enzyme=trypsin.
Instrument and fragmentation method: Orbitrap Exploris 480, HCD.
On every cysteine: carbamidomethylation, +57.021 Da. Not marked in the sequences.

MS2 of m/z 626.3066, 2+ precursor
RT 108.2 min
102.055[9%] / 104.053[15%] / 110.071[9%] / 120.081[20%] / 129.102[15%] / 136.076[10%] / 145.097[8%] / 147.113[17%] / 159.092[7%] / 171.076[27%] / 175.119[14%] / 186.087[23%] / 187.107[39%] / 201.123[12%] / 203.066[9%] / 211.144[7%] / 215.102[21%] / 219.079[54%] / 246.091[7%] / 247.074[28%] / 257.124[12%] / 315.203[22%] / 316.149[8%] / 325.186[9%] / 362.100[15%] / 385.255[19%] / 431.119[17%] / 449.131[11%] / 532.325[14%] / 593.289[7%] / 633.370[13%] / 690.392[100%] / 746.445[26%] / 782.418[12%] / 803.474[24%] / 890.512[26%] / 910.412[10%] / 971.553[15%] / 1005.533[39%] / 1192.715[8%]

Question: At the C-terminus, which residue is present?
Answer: The residue is arginine (R).

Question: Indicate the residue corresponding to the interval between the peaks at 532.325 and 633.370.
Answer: Here the gap is 101.045, a match for threonine (T) with its residue mass of 101.048.

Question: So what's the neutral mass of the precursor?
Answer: Computed: 1250.599 Da. Method: (m/z − 1.00728) × 2.

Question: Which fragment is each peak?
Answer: 175.119 (y1+ +R), 385.255 (y3+ +PL), 532.325 (y4+ +F), 633.370 (y5+ +T), 690.392 (y6+ +G), 803.474 (y7+ +L), 890.512 (y8+ +S), 1005.533 (y9+ +D), 247.074 (b2+ +DM), 362.100 (b3+ +D), 449.131 (b4+ +S), 431.119 (b4-H2O+), 219.079 (a2+), 201.123 (internal SL), 203.066 (internal DS), 211.144 (internal PL), 316.149 (internal DSL), 104.053 (imm(M)), 120.081 (imm(F))

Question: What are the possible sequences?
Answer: DMDSLGTFPLR
Posterior probability: 99%

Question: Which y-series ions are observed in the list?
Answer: y1, y3, y4, y5, y6, y7, y8 and y9.

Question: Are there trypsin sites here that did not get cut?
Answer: The peptide contains none.

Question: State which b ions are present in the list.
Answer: b2, b3 and b4.

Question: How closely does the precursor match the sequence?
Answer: theoretical_mz=626.3055; error=+1.7 ppm.